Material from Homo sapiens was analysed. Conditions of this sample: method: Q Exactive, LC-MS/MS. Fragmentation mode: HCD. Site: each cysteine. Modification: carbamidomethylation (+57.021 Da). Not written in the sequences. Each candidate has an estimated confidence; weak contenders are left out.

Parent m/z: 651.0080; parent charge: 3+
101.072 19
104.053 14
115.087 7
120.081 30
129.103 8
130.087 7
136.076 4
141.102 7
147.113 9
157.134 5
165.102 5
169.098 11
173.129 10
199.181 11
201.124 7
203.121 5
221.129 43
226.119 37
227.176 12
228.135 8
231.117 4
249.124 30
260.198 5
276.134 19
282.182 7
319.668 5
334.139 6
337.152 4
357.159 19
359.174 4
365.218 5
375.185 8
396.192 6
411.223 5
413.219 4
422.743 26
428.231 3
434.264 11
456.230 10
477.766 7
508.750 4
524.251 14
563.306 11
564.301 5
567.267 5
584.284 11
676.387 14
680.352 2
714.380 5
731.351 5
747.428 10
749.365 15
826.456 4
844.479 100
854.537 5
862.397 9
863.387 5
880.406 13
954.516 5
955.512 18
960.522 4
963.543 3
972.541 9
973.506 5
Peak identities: 101.072 = imm(Q); 104.053 = imm(M); 120.081 = imm(F); 129.103 = y1-H2O; 130.087 = y1-NH3; 141.102 = internal-PA-CO; 147.113 = y1; 169.098 = internal-PA; 173.129 = internal-SL-CO; 201.124 = internal-SL; 221.129 = a2; 226.119 = internal-QP; 228.135 = internal-VQ; 231.117 = b2-H2O; 249.124 = b2; 260.198 = y2; 276.134 = internal-FQ; 282.182 = internal-PAL; 357.159 = internal-PQM; 359.174 = internal-QMV; 396.192 = b3; 411.223 = internal-PALE; 422.743 = y8++; 434.264 = y4; 456.230 = internal-PQMV; 477.766 = y9-H2O++; 524.251 = b4; 563.306 = y5; 584.284 = internal-PQMVQ; 676.387 = y6; 714.380 = y13++; 731.351 = b6-H2O; 747.428 = y7; 749.365 = b6; 844.479 = y8; 862.397 = b7-H2O; 880.406 = b7; 955.512 = y9-NH3; 972.541 = y9
Top candidate: TFFQPQMVQPALESSLK, high
Elemental formula: C89H139N21O26S | Precursor mass error: +5.2 ppm | Bond coverage: 13 of 16 | Protein match: Aldo-keto reductase family 1 member C4 (AKR1C4, P17516) | Neutral mass: 1950.002 Da